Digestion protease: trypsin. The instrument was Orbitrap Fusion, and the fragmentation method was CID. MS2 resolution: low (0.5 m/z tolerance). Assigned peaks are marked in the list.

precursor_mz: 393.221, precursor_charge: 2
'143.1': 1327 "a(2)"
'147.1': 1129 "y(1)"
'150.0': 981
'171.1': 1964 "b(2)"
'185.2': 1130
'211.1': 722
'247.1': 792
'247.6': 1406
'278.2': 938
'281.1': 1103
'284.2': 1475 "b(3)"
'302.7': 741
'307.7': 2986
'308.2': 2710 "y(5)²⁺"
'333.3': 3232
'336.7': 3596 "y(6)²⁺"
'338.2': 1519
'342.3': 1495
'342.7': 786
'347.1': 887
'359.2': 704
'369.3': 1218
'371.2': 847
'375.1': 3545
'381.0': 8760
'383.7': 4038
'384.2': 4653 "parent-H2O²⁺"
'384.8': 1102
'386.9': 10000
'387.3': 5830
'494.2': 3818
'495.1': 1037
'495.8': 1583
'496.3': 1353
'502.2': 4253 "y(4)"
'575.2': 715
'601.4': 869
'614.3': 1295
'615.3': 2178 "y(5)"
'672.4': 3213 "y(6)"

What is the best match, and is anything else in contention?
IGIPEEK - 85% or LGIPEEK - 10%
I/L variants: identical fragment masses.